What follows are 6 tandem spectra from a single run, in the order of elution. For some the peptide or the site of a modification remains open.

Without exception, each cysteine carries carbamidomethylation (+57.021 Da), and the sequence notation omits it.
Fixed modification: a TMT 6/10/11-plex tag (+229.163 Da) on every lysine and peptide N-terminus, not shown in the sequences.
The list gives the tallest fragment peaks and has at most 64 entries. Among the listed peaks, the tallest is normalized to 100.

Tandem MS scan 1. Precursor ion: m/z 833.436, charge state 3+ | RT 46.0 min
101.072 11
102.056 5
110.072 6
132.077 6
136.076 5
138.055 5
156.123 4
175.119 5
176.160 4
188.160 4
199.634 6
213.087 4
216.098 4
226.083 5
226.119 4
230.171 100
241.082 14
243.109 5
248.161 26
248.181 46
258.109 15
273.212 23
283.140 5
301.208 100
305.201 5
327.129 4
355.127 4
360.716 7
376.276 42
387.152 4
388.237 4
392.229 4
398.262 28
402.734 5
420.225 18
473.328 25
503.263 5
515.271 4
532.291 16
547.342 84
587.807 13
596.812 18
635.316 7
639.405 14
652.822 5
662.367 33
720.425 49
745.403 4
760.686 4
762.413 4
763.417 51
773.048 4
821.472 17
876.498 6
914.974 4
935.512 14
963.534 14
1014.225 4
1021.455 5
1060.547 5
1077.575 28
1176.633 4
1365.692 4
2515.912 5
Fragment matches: 301.208 -> b1; 230.171 -> tag ion; 547.342 -> y3; 763.417 -> y5; 720.425 -> b5; 376.276 -> y1; 662.367 -> y4; 398.262 -> b2; 1077.575 -> y8; 273.212 -> a1; 420.225 -> internal PPPQ; 821.472 -> b6; 258.109 -> internal QE; 963.534 -> y7; 935.512 -> b7; 101.072 -> immonium Q; 635.316 -> internal PPPQTN; 876.498 -> y6; 102.056 -> immonium E; 1060.547 -> y8-NH3; 243.109 -> internal NQ; 226.119 -> internal PQ; 216.098 -> internal TN; 387.152 -> internal QEE; 1176.633 -> y9; 745.403 -> y5-H2O
Proposed sequence: APPPQTNQEEVNSITN(+0.98)GNK at M+1 (medium, 80%)

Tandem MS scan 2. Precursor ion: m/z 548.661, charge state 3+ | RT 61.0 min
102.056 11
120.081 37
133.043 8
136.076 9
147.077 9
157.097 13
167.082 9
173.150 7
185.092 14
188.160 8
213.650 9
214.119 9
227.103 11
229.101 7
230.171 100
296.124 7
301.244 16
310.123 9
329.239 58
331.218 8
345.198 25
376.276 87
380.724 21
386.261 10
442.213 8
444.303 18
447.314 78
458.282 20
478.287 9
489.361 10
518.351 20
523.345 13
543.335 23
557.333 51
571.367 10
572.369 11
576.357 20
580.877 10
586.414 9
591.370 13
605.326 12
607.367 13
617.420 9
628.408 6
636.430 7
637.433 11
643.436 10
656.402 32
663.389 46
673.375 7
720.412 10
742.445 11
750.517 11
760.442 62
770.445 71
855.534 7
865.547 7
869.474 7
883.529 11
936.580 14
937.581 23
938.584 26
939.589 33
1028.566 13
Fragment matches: 230.171 -> tag ion; 376.276 -> y1; 447.314 -> y2; 770.445 -> b5; 760.442 -> y5; 329.239 -> b1; 557.333 -> b3; 663.389 -> y4; 656.402 -> b4; 380.724 -> y5 2+; 576.357 -> y3; 301.244 -> a1; 185.092 -> internal PS; 157.097 -> internal PS-CO; 883.529 -> b6; 102.056 -> immonium E; 214.119 -> internal VN; 167.082 -> internal PS-H2O; 442.213 -> internal PMVN; 229.101 -> internal PM; 855.534 -> a6; 628.408 -> a4
Proposed sequence: VPMVNLPSEAK at M+1 (high, 99%)
Intensity explained: 57%
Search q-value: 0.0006
Species: Oreochromis niloticus

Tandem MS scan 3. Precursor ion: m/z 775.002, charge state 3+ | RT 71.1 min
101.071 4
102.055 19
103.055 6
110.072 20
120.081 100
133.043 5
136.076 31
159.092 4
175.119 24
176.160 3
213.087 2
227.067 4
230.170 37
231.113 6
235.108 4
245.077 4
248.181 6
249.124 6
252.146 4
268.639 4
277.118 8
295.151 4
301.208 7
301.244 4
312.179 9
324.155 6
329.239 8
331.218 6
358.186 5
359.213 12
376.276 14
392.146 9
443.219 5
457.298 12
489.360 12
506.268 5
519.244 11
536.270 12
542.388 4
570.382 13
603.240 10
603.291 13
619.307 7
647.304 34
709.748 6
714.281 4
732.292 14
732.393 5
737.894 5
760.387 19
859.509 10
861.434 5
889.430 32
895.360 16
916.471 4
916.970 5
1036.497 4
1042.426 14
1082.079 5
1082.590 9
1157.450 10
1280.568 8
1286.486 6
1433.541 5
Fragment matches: 120.081 -> immonium F; 230.170 -> tag ion; 647.304 -> b3; 889.430 -> b5; 136.076 -> immonium Y; 175.119 -> y1; 110.072 -> immonium H; 102.055 -> immonium E; 760.387 -> b4; 895.360 -> y6; 1042.426 -> y7; 732.292 -> y5; 359.213 -> b1; 519.244 -> b2; 1157.450 -> y8; 392.146 -> internal FED; 312.179 -> y2; 277.118 -> internal EF; 1280.568 -> b8; 619.307 -> a3; 249.124 -> internal EF-CO; 331.218 -> a1; 1286.486 -> y9; 443.219 -> y3; 861.434 -> a5; 732.393 -> a4; 133.043 -> immonium C(cam); 101.071 -> immonium Q; 295.151 -> y2-NH3; 1036.497 -> b6; 245.077 -> internal ED; 714.281 -> y5-H2O; 227.067 -> internal ED-H2O
Proposed sequence: ECQLEFEDFYECMHR at M+1 (high, 99%)
Intensity explained: 70%
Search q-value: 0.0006
Species: Oreochromis niloticus

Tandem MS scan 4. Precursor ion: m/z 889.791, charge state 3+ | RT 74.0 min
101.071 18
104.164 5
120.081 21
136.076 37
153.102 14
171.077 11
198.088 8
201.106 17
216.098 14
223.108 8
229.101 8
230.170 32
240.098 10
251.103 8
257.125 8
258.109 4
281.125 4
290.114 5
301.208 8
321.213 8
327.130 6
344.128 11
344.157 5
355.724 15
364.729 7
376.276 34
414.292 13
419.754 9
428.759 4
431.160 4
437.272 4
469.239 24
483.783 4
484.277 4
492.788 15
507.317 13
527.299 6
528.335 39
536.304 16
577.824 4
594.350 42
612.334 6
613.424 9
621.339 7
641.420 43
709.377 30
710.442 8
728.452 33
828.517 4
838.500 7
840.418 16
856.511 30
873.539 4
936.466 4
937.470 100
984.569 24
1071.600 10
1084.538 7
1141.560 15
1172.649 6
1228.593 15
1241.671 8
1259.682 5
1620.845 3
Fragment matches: 641.420 -> b4; 594.350 -> y3; 528.335 -> b3; 136.076 -> immonium Y; 376.276 -> y1; 728.452 -> b5; 230.170 -> tag ion; 856.511 -> b6; 709.377 -> y4; 984.569 -> b7; 120.081 -> immonium F; 101.071 -> immonium Q; 840.418 -> y5; 216.098 -> internal SQ; 507.317 -> y2; 414.292 -> b2; 1071.600 -> b8; 613.424 -> a4; 710.442 -> b5-H2O; 301.208 -> b1; 1241.671 -> b10-H2O; 257.125 -> internal QQ; 198.088 -> internal SQ-H2O; 223.108 -> internal SY-CO; 251.103 -> internal SY; 838.500 -> b6-H2O; 1172.649 -> b9; 344.157 -> internal SQQ; 1259.682 -> b10; 828.517 -> a6
Proposed sequence: AINISQQSTSYSGFP(+15.99)MDSMK at M+1 (medium, 80%); AINISQQSTSYSGFPM(+15.99)DSMK at M+1 (very low, 10%)
Same sequence; the site is what is uncertain.
Species: Oreochromis niloticus

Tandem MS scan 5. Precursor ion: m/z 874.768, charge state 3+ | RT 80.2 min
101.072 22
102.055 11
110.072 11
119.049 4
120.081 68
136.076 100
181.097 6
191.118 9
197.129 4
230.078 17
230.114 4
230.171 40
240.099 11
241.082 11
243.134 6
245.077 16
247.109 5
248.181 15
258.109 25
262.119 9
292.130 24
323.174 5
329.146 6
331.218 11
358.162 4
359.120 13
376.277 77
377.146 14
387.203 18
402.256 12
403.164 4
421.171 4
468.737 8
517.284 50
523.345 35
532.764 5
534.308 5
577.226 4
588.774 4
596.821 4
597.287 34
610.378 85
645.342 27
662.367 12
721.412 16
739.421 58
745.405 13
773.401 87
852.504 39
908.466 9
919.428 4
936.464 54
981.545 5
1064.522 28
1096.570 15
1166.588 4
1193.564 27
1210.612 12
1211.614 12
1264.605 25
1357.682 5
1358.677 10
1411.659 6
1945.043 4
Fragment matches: 136.076 -> immonium Y; 773.401 -> b5; 610.378 -> y3; 376.277 -> y1; 120.081 -> immonium F; 739.421 -> y4; 936.464 -> b6; 517.284 -> b3; 230.171 -> tag ion; 852.504 -> y5; 523.345 -> y2; 1064.522 -> b7; 1193.564 -> b8; 645.342 -> b4; 258.109 -> internal QE; 1264.605 -> b9; 292.130 -> internal QY; 101.072 -> immonium Q; 230.078 -> internal ND; 245.077 -> internal DE; 721.412 -> y4-H2O; 1096.570 -> y7; 377.146 -> internal FND; 745.405 -> a5; 359.120 -> internal NDE; 402.256 -> b2; 1211.614 -> y8 isotope; 1210.612 -> y8; 102.055 -> immonium E; 240.099 -> internal QE-H2O; 331.218 -> b1; 1358.677 -> y9 isotope; 908.466 -> a6; 262.119 -> internal FN; 329.146 -> internal QEA; 243.134 -> internal EL; 1411.659 -> b10; 981.545 -> y6; 1357.682 -> y9; 421.171 -> internal YQE; 358.162 -> internal DEL; 230.114 -> internal QE-CO; 403.164 -> internal YQE-H2O
Proposed sequence: TADQQYQEAFNDELESFK at M+1 (high, 99%)
Intensity explained: 86%
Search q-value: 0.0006
Species: Oreochromis niloticus

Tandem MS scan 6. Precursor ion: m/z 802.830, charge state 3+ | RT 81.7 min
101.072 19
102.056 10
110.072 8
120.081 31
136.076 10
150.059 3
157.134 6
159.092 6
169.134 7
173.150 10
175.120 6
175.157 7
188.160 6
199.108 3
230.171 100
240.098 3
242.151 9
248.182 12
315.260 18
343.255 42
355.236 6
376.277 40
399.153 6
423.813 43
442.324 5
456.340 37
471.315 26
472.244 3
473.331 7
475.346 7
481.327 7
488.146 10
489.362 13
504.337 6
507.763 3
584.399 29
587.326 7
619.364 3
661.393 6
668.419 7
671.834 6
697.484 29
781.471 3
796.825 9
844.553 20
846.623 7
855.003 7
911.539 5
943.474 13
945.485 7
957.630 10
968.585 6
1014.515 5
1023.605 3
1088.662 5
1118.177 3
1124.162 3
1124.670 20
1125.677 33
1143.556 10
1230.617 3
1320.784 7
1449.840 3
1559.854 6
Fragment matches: 230.171 -> tag ion; 423.813 -> y3 2+; 343.255 -> b1; 376.277 -> y1; 120.081 -> immonium F; 584.399 -> b3; 697.484 -> b4; 471.315 -> b2; 844.553 -> b5; 101.072 -> immonium Q; 315.260 -> a1; 489.362 -> y2; 102.056 -> immonium E; 957.630 -> b6; 796.825 -> precursor-NH3 3+; 242.151 -> internal QL; 855.003 -> y10 2+; 481.327 -> y4 2+; 846.623 -> y3; 1320.784 -> y7; 355.236 -> internal QLI; 1559.854 -> b11; 911.539 -> y11 2+; 1023.605 -> y13-NH3 2+; 781.471 -> y9 2+; 472.244 -> internal LQTE
Proposed sequence: LQLIFLQTEEDKIK at M+1 (high, 99%)
Intensity explained: 62%
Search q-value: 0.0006
Species: Oreochromis niloticus

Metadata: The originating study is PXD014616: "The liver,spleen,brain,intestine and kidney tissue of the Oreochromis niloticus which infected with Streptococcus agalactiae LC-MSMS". The sample derives from Oreochromis niloticus niloticus. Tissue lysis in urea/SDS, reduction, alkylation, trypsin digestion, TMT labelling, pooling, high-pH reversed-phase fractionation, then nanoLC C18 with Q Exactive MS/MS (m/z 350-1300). Experimental condition: fraction: 5. Protein digestion was performed with trypsin. The instrument was Q Exactive, and the fragmentation method was HCD.